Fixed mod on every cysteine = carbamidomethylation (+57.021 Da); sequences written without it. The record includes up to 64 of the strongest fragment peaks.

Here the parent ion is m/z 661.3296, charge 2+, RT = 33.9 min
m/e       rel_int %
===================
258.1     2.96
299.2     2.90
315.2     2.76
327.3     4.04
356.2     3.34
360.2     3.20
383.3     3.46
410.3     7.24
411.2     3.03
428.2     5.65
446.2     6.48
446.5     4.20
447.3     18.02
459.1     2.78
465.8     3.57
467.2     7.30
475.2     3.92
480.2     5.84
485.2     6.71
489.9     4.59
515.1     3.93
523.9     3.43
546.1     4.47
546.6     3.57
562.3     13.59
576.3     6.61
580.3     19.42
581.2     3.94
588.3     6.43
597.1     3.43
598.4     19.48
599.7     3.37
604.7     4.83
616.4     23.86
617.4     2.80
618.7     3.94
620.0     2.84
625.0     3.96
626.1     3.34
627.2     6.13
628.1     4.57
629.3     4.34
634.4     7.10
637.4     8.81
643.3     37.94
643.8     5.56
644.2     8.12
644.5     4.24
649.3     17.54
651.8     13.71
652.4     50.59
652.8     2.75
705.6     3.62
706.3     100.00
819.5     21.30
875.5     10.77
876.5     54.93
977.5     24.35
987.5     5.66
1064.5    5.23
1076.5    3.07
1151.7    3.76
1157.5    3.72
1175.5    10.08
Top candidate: IGSSTGLGSDSNVK
Probability: 0.99
Close rivals: none
Formula: C53H92N16O23; Monoisotopic mass: 1320.6521 Da; Cleavages seen: 12 of 13; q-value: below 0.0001; Precursor neutral mass: 1320.645 Da
Peak assignments:
y3	360.2
y4	447.3
y5	562.3
y6	649.3
y7	706.3
y8	819.5
y8(2+)	410.3
y9	876.5
y10	977.5
y11	1064.5
y12	1151.7
y12(2+)	576.3
b3	258.1
b5	446.2
b7	616.4
b10	875.5
b12	1076.5
b13	1175.5
b4-H2O	327.3
b5-H2O	428.2
b6-H2O	485.2
b7-H2O	598.4
b13-H2O	1157.5
a6	475.2
parent-H2O(2+)	652.4
b7 iso1	617.4

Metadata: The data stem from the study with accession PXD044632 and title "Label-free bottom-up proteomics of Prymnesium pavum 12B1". The biological material was derived from Prymnesium parvum. Bottom-up label-free proteomics of the haptophyte alga Prymnesium parvum strain 12B1, aimed at finding tryptic peptides that confirm expression of the putative giant PKZILLA polyketide synthase proteins. One cell pellet was digested and injected three times as technical replicates. The sample: strain: 12B1; material: lyophilized cell pellet; extract: tryptic peptides (urea/SDS lysate). The digesting enzyme was trypsin. Note that the data were acquired on Orbitrap Fusion with CID fragmentation. Fragment tolerance: 0.5 m/z.